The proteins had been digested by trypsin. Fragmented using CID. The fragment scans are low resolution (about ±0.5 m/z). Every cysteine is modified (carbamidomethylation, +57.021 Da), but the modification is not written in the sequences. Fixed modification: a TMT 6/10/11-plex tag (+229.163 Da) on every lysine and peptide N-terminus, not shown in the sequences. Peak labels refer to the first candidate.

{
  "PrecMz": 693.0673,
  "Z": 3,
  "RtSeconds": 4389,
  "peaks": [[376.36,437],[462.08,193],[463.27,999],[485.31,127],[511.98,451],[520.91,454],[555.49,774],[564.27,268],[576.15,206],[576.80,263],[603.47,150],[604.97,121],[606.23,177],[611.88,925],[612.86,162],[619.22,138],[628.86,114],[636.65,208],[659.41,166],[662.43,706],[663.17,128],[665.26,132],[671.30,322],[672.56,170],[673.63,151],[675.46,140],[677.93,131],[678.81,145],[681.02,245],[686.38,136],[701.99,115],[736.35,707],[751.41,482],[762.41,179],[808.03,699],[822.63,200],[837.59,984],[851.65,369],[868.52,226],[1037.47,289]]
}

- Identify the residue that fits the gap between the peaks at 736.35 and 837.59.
  Measured gap 101.24 versus residue mass 101.05: a match to threonine (T).

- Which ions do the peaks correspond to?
  * 376.36 = y1
* 463.27 = y2
* 485.31 = b7^2
* 520.91 = b8^2
* 564.27 = b9^2
* 576.15 = y3
* 611.88 = b10-H2O^2
* 662.43 = b11-H2O^2
* 671.30 = b11^2
* 736.35 = y4
* 751.41 = b12^2
* 808.03 = b13^2
* 837.59 = y5
* 851.65 = b14^2
* 868.52 = b6
* 1037.47 = y7

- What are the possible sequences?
  ALLFGHTASITCLSK
Certainty: high

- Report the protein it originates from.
  WD repeat-containing protein 7 (WDR7, Q9Y4E6, Homo sapiens), residues 58 to 72; it is shared, with other genes numbering 1.